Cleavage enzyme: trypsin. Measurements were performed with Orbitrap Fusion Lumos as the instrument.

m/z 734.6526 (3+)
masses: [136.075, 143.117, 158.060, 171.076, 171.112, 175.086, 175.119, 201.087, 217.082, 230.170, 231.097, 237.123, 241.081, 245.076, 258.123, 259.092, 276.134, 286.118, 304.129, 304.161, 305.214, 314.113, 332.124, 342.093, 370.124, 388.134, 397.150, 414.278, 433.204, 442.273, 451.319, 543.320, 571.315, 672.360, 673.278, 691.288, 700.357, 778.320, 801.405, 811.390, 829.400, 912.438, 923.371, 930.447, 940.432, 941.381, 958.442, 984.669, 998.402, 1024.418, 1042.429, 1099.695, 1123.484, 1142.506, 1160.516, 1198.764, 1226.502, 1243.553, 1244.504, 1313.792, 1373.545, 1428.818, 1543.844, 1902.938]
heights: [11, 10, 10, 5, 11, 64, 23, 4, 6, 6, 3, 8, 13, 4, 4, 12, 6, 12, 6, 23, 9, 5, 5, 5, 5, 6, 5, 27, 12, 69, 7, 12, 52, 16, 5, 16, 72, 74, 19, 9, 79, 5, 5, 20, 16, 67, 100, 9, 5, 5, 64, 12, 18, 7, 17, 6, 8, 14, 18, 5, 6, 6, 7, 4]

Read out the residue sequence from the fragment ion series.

The precursor m/z of 734.6526 at charge 3+ translates to a neutral mass of 2200.936 Da.

Take water plus a proton (19.018) as the start and read the y series from the C-terminus:
y1 175.119: +156.101 = R
y2 304.161: +129.042 = E
y3 433.204: +129.043 = E
y5 691.288: +258.084 = tentatively E + E
y6 778.320: +87.032 = S
y7 941.381: +163.061 = Y
y8 1042.429: +101.048 = T
y 1244.504: +202.075 = possibly A + M, or C + V, or D + S
y 1373.545: +129.041 = E
Whole peptide (MH+) minus the last y ion: 828.40 = a stretch that the mass alone does not identify

b series, read from the N-terminus, starting from a proton (1.007):
b1 442.273: +441.266 = H with the terminal +304.21
b2 571.315: +129.042 = E
b3 700.357: +129.042 = E
b4 829.400: +129.043 = E
b5 958.442: +129.042 = E
b 1160.516: +202.074 = possibly A + M, or C + V, or D + S

Combined: [+304.2071]-HEEEE{202.074}TYS{258.084}EER. These steps give only the mass of each gap.

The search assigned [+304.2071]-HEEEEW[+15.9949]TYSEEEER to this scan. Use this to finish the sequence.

- W[+15.9949]: calculated 202.074, observed 202.074
- EE: calculated 258.085, observed 258.084
Calculated mass 2200.936 Da; observed 2200.936 Da.

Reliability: 0.90
Peak labels:
136.075	imm. Y
175.119	y1
217.082	int SE
231.097	int EE-CO
241.081	int EE-H2O
259.092	int EE
276.134	int W[+15.9949]T-CO
286.118	int W[+15.9949]T-H2O
304.129	int W[+15.9949]T
304.161	y2
305.214	cleaved tag
314.113	int EW[+15.9949]-H2O
332.124	int EW[+15.9949]
370.124	int EEE-H2O
388.134	int EEE
414.278	a1
433.204	y3
442.273	b1
543.320	a2
571.315	b2
672.360	a3
673.278	y5-H2O
691.288	y5
700.357	b3
778.320	y6
801.405	a4
811.390	b4-H2O
829.400	b4
923.371	y7-H2O
930.447	a5
940.432	b5-H2O
941.381	y7
958.442	b5
1024.418	y8-H2O
1042.429	y8
1142.506	b6-H2O
1160.516	b6
1226.502	y9-H2O
1243.553	b7-H2O
1244.504	y9
1373.545	y10